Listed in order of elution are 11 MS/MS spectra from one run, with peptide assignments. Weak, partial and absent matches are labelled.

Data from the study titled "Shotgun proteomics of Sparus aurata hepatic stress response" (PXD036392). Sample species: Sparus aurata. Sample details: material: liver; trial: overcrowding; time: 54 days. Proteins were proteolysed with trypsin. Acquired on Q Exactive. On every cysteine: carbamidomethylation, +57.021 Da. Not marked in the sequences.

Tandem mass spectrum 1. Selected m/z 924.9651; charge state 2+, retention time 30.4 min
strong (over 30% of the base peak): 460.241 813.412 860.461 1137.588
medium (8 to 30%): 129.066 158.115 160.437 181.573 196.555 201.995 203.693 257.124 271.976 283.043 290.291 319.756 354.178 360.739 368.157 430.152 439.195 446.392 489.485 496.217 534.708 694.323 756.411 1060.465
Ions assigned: 460.241 [y4] | 813.412 [y7 +PQQ] | 1137.588 [y10 +PNI] | 257.124 [b2 +QQ] | 368.157 [b3-NH3] | 496.217 [b4-NH3] | 694.323 [b6-H2O] | 354.178 [internal PQQ]
Candidate: QQQQAQPNIPQQPDTK (prob. 0.90)

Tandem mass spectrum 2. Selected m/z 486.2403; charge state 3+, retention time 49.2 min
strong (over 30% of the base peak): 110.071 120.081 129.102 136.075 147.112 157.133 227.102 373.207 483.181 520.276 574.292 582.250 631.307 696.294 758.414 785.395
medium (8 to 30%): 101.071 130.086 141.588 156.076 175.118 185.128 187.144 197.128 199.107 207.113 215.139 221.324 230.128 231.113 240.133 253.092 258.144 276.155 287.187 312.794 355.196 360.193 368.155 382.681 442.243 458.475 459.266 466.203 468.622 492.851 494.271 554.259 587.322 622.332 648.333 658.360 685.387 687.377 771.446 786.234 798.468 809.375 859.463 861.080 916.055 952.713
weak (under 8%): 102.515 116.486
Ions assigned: 147.112 [y1 +K] | 276.155 [y2 +E] | 373.207 [y3 +P] | 520.276 [y4 +F] | 648.333 [y5 +Q] | 368.155 [b3 +TEH] | 483.181 [b4 +D] | 582.250 [b5 +V] | 696.294 [b6 +N] | 809.375 [b7 +I] | 129.102 [y1-H2O] | 130.086 [y1-NH3] | 258.144 [y2-H2O] | 355.196 [y3-H2O] | 631.307 [y5-NH3] | 554.259 [a5] | 466.203 [internal HDVN] | 101.071 [immonium Q] | 110.071 [immonium H] | 120.081 [immonium F]
Candidate: TEHDVNIQFPEK (prob. 0.99)

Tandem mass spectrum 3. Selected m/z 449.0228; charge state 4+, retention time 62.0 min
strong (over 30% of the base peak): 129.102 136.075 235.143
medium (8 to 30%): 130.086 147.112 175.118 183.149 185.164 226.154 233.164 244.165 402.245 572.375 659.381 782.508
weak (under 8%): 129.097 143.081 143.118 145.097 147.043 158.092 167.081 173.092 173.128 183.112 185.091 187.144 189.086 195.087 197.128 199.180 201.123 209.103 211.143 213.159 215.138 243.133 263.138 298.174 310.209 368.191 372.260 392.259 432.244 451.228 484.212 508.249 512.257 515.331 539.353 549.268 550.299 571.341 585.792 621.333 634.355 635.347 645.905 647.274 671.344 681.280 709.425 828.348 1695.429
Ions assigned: 147.112 [y1 +K] | 244.165 [y2 +P] | 372.260 [y3 +K] | 572.375 [y5 +SL] | 782.508 [y7 +PI] | 709.425 [y13^2] | 263.138 [b2 +YV] | 129.102 [y1-H2O] | 130.086 [y1-NH3] | 226.154 [y2-H2O] | 235.143 [a2] | 173.128 [internal IS-CO] | 183.112 [internal IS-H2O] | 183.149 [internal PI-CO] | 185.164 [internal VL-CO] | 195.087 [internal HG] | 201.123 [internal IS] | 209.103 [internal AH] | 211.143 [internal PI] | 213.159 [internal VL] | 215.138 [internal LE-CO] | 243.133 [internal LE] | 298.174 [internal PIS] | 451.228 [internal LEAH] | 539.353 [internal PISLK] | 136.075 [immonium Y]
Candidate: YVLEAHGLKPISLKPK (prob. 0.90)

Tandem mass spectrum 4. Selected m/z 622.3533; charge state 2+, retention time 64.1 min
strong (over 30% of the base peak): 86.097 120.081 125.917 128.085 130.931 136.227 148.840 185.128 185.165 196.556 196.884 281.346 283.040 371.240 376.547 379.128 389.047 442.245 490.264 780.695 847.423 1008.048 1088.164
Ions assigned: 847.423 [y7] | 185.128 [b2 +LA] | 86.097 [immonium L/I]
Candidate: LAVLTSQLNER (prob. 0.60); else anything else (prob. 0.40)

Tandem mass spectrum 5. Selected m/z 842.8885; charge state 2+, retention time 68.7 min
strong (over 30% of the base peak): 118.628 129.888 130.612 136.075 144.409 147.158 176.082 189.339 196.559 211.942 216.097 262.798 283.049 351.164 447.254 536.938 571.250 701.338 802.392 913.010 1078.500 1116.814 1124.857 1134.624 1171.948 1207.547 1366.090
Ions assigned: 701.338 [y6] | 802.392 [y7 +T] | 1078.500 [y9 +FE] | 1207.547 [y10 +E] | 216.097 [b3 +GSA] | 136.075 [immonium Y]
Candidate: GSAYVEFETPEEAQK (prob. 0.90)

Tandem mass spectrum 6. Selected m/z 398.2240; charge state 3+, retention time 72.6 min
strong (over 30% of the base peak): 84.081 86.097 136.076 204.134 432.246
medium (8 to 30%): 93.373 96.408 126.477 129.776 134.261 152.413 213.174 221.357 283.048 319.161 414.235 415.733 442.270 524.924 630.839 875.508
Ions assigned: 204.134 [y2 +GK] | 319.161 [y3 +D] | 432.246 [y4 +L] | 414.235 [b4] | 84.081 [immonium K-NH3] | 86.097 [immonium L/I] | 136.076 [immonium Y]
Candidate: KADVLAYLDGK (prob. 0.90)

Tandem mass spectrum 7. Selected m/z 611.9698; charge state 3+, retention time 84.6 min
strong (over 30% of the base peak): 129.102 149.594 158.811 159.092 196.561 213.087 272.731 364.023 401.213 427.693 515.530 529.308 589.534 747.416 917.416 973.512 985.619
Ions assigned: 401.213 [y3 +PER] | 529.308 [y4 +K] | 747.416 [y6 +AF] | 973.512 [y8 +PE] | 159.092 [immonium W]
Candidate: HPDLWPDPEAFKPER (prob. 0.90)

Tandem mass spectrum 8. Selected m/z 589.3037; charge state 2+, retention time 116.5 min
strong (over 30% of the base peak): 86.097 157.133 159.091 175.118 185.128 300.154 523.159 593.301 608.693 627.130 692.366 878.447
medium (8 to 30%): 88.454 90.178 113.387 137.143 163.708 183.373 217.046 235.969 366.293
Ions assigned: 175.118 [y1 +R] | 593.301 [y5] | 692.366 [y6 +V] | 878.447 [y7 +W] | 185.128 [b2 +AL] | 300.154 [b3 +D] | 157.133 [a2] | 86.097 [immonium L/I] | 159.091 [immonium W]
Candidate: ALDWVAFAER (prob. 0.99)

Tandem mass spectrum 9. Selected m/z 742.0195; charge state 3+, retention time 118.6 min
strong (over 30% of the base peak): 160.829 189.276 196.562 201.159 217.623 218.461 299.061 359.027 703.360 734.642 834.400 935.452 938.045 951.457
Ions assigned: 703.360 [y6] | 834.400 [y7 +M] | 935.452 [y8 +T]
Candidate: WNTDNTLTTEITMEDQLAK (prob. 0.60); else anything else (prob. 0.40)

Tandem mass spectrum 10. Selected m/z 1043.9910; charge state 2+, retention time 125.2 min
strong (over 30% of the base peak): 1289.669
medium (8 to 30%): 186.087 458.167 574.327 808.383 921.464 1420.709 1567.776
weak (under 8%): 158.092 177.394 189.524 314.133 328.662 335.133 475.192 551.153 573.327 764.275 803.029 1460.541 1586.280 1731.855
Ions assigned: 808.383 [y8] | 921.464 [y9 +I] | 1289.669 [y13] | 1420.709 [y14 +M] | 1567.776 [y15 +F] | 186.087 [b2 +NA] | 158.092 [a2] | 335.133 [internal NGY]
Candidate: NANGYFMPATVISGISDSSR (prob. 0.90)

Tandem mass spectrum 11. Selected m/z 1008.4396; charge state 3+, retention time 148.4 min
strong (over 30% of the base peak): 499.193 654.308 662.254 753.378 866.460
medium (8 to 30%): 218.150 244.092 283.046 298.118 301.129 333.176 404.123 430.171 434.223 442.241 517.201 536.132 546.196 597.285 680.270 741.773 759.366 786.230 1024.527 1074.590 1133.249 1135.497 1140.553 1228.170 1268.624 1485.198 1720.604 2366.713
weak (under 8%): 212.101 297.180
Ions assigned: 218.150 [y2 +AK] | 333.176 [y3 +D] | 434.223 [y4 +T] | 597.285 [y5 +Y] | 654.308 [y6 +G] | 753.378 [y7 +V] | 866.460 [y8 +I] | 1024.527 [y10 +SA] | 430.171 [b3 +(ac)-SWN] | 517.201 [b4 +S] | 680.270 [b5 +Y] | 1135.497 [b9] | 298.118 [b2-H2O] | 499.193 [b4-H2O] | 662.254 [b5-H2O] | 244.092 [internal EN] | 301.129 [internal WN] | 404.123 [internal CQD]
Candidate: (ac)-SWNSYVENLMADGSCQDSAIVGYTDAK (prob. 0.90)